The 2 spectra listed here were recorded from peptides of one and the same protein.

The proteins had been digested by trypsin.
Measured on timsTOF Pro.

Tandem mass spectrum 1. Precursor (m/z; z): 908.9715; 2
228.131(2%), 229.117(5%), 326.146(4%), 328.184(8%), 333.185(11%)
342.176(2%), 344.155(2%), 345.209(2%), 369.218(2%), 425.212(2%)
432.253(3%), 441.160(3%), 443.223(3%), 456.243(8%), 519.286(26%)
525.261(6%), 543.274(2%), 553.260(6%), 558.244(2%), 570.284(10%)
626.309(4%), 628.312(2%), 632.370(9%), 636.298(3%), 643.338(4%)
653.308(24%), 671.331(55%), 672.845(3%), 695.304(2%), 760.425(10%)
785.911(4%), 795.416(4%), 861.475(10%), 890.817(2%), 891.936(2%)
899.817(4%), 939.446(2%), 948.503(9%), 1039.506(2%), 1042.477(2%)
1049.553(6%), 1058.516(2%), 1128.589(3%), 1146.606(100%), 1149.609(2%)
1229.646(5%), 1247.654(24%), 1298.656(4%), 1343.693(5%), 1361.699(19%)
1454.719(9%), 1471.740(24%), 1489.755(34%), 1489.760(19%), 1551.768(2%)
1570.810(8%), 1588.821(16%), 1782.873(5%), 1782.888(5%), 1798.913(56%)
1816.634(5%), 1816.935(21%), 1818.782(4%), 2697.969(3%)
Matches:
1) DLVQNTPTSTQISVTGR | high, 99%
Peaks accounted for: 229.117 [b2+], 326.146 [internal QNT-H2O], 328.184 [b3+], 333.185 [y3+], 342.176 [internal VQN], 344.155 [internal QNT], 432.253 [y4+], 443.223 [internal VQNT], 456.243 [b4+], 519.286 [y5+], 553.260 [b5-NH3+], 570.284 [b5+], 632.370 [y6+], 643.338 [a6+], 671.331 [b6+], 672.845 [y13-NH3++], 760.425 [y7+], 785.911 [y15-H2O++], 861.475 [y8+], 939.446 [b9-NH3+], 948.503 [y9+], 1039.506 [b10-H2O+], 1049.553 [y10+], 1128.589 [y11-H2O+], 1146.606 [y11+], 1229.646 [y12-H2O+], 1247.654 [y12+], 1298.656 [b12+], 1343.693 [y13-H2O+], 1361.699 [y13+], 1471.740 [y14-H2O+], 1489.760 [y14+], 1570.810 [y15-H2O+], 1588.821 [y15+], 1816.935 [p+]

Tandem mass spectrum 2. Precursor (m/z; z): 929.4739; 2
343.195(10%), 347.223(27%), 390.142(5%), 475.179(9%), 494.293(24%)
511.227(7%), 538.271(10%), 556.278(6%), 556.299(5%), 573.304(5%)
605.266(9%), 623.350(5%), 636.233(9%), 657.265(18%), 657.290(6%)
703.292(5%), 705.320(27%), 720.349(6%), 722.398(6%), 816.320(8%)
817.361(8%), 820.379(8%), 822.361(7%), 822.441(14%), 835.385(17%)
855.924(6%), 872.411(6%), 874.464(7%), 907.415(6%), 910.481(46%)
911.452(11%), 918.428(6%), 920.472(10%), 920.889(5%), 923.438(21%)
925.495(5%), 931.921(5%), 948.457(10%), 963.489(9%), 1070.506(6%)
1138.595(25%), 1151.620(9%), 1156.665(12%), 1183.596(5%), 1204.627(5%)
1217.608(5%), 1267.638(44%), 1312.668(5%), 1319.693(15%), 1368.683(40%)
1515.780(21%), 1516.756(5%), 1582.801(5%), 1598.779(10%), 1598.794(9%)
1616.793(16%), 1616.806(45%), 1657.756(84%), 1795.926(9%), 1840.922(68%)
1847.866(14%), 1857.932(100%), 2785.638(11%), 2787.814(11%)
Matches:
1) LQTFTEDLSTDIFTVK | high, 99%
Peaks accounted for: 343.195 [b3+], 347.223 [y3+], 494.293 [y4+], 573.304 [b5-H2O+], 720.349 [b6+], 722.398 [y6+], 817.361 [b7-H2O+], 835.385 [b7+], 910.481 [y8+], 920.472 [p-H2O++], 948.457 [b8+], 1138.595 [y10+], 1267.638 [y11+], 1368.683 [y12+], 1515.780 [y13+], 1598.794 [y14-H2O+], 1616.806 [y14+], 1857.932 [p+]
Likely interfering peptide: SLPDFDLFSSEAYAPAK (2+, m/z 929.45): 923.438 [y9+], 1070.506 [y10+], 1183.596 [y11+], 1657.756 [y15+]

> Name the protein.
Uncharacterized protein (LOC116042790, A0A8C9WZR1, Sander lucioperca).